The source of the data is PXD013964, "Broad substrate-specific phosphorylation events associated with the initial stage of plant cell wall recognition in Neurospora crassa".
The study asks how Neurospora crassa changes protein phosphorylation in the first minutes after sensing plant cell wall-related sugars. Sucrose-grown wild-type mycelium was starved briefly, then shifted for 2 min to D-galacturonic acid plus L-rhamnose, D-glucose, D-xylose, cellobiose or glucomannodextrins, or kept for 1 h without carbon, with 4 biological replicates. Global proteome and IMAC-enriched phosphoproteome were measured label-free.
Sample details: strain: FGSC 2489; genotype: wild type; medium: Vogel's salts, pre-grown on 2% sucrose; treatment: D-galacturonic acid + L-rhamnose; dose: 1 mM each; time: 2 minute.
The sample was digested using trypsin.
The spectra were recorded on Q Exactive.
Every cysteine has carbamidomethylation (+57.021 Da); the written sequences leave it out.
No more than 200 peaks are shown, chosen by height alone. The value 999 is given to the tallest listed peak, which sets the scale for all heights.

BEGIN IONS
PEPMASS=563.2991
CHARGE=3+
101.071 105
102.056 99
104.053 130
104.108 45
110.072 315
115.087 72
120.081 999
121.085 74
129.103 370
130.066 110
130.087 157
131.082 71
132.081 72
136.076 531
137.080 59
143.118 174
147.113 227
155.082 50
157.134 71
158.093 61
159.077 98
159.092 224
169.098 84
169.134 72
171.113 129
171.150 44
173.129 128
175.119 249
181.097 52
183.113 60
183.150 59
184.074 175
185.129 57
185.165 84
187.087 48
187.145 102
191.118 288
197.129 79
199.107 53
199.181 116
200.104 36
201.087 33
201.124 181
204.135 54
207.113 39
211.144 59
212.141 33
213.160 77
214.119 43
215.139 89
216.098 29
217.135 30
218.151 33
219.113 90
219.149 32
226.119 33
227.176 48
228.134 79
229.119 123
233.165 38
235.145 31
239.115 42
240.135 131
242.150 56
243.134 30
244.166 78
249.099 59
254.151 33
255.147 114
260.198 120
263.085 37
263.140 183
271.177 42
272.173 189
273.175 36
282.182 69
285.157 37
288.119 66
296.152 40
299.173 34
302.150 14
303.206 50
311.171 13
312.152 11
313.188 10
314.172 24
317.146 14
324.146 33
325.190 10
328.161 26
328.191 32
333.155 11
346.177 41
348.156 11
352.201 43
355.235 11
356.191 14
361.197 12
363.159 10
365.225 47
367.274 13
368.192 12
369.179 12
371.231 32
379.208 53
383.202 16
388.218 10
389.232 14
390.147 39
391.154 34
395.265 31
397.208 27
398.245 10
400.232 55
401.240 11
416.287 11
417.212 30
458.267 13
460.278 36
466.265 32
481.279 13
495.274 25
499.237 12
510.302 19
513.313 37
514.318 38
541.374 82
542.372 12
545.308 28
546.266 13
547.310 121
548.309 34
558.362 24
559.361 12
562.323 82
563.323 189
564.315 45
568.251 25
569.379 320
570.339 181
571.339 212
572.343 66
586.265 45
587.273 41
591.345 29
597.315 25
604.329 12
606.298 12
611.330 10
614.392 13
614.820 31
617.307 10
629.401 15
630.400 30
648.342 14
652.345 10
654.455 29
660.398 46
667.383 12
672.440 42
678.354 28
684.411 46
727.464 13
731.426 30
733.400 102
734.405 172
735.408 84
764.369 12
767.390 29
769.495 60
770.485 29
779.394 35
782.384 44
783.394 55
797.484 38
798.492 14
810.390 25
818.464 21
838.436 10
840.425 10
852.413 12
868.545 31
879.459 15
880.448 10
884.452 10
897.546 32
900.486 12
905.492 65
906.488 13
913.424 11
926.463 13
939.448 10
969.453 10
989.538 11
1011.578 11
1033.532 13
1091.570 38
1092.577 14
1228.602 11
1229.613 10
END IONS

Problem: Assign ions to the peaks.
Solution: y1 = 147.113; y2 = 260.198; y4 = 460.278; y5 = 547.310; y6 = 660.398; y7 = 731.426; y8 = 818.464; y9 = 905.492; y10 = 1091.570; b2 = 219.113; b5 = 597.315; b6 = 783.394; b11 = 1228.602; y1-H2O = 129.103; y1-NH3 = 130.087; y3-H2O = 371.231; b7-H2O = 852.413; b8-H2O = 939.448; b11-NH3^2+ = 606.298; a2 = 191.118; SAE internal = 288.119; AEL internal = 314.172; LQH internal = 379.208; imm(Q) = 101.071; imm(E) = 102.056; imm(H) = 110.072; imm(F) = 120.081; imm(W) = 159.092; imm(F) 13C = 121.085; y5 13C = 548.309; y9 13C = 906.488; y10 13C = 1092.577; b11 13C = 1229.613

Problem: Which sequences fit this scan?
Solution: AFLQHWSSALSAELK
Reliability: 99%
Not ruled out: none close